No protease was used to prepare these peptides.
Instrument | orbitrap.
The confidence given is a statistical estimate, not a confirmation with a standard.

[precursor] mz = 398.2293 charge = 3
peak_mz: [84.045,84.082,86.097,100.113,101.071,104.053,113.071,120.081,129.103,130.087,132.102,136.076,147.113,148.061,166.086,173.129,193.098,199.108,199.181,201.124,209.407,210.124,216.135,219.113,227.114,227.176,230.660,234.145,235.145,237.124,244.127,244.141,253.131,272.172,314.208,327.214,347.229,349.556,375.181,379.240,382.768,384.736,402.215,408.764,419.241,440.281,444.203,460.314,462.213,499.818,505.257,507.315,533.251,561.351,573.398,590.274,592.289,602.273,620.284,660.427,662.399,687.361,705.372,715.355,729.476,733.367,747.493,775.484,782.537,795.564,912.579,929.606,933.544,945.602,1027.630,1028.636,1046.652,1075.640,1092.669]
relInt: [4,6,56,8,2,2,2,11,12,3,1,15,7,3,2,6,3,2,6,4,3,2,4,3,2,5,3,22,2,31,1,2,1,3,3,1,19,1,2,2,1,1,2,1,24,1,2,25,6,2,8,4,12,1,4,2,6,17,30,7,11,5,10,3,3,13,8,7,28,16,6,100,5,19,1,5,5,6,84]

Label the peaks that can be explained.
- 147.113: y1 +K
- 234.145: y2 +S
- 347.229: y3 +L
- 460.314: y4 +L
- 230.660: y4^2
- 573.398: y5 +I
- 660.427: y6 +S
- 244.141: b2 +SR
- 375.181: b3 +M
- 462.213: b4 +S
- 533.251: b5 +A
- 620.284: b6 +S
- 733.367: b7 +I
- 129.103: y1-18
- 130.087: y1-17
- 216.135: y2-18
- 227.114: b2-17
- 444.203: b4-18
- 602.273: b6-18
- 715.355: b7-18
- 505.257: a5
- 592.289: a6
- 705.372: a7
- 314.208: int(SIL)
- 84.082: imm. K-17
- 86.097: imm. L/I
- 104.053: imm. M

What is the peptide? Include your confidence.
SRMSASILLSK
How sure: 99%
Next best: none close
Looks chimeric with: TYLRKIPRF, 3+, precursor 398.58. Ions: y1 166.086, y3 419.241, b5 662.399, b6 775.484, y7 929.606, b8 1028.636, y8 1092.669